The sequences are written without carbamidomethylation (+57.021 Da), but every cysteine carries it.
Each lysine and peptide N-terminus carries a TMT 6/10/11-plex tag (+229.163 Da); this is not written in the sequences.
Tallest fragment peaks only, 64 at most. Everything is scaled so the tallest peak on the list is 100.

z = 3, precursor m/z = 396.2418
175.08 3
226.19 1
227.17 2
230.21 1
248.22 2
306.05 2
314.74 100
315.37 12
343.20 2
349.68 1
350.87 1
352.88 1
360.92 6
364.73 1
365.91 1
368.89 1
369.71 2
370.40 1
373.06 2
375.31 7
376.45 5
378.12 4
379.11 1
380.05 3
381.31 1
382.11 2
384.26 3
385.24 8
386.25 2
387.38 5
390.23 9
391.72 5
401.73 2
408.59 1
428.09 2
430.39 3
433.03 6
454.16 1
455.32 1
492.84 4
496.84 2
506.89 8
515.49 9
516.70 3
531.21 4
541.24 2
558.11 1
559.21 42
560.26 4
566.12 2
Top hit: LSESRPIR
Est. probability: 0.95
Precursor mass error: +0.3 ppm | Backbone bonds with an ion: 4 of 7 | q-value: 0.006 | Taxon: Mus musculus | Observed mass: 1185.704 Da | Stretches of unproven order: L1-S2, S4-R5, P6-I7
Annotation: 175.08 -> y1, 314.74 -> y5^2, 385.24 -> y3, 386.25 -> y3+i, 390.23 -> precursor-H2O^3, 401.73 -> b5^2, 430.39 -> b2, 506.89 -> b7^2, 531.21 -> a3, 559.21 -> b3, 560.26 -> b3+i

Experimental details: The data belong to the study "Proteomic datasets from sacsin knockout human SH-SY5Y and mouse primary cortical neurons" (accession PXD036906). The sample is from Mus musculus. Proteins were proteolysed with trypsin. Method used for fragmentation: CID. Fragment m/z values are accurate only to about 0.5.